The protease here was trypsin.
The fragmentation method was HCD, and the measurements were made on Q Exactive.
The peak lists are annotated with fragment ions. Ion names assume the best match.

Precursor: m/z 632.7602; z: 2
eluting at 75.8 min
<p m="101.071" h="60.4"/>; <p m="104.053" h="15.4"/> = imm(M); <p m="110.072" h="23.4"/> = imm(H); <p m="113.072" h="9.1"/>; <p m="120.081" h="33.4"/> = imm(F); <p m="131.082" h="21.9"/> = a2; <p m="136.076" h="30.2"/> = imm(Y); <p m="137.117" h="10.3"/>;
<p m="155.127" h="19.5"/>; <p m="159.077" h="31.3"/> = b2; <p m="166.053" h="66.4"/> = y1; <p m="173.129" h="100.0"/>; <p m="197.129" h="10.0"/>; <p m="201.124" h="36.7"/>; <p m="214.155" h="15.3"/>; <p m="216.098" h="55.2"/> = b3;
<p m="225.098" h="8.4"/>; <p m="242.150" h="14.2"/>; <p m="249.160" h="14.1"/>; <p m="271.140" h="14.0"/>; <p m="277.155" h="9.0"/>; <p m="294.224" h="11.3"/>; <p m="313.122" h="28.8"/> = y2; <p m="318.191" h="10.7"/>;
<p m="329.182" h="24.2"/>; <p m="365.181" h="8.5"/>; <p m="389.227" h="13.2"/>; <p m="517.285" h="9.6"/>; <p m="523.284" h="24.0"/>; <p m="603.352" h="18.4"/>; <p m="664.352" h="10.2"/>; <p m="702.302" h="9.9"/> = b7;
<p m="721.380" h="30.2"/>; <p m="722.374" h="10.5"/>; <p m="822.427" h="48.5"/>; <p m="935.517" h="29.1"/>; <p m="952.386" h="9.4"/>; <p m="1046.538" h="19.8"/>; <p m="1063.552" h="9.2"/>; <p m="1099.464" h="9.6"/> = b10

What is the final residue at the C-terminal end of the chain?
It is methionine (M).

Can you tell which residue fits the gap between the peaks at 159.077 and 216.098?
The residue matching the gap of 57.021 is glycine (G), residue mass 57.021.

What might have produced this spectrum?
TGGMAFHSYFM(ox)
Match confidence: 99%

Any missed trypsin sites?
It has none.

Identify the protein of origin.
Fatty acid synthase (FASN, P49327), residues 677 to 687.

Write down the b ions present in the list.
b2, b3, b7 and b10.

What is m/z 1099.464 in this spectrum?
That's b10 at m/z 1099.464, in other words the first 10 residues (TGGMAFHSYF), charge 1+.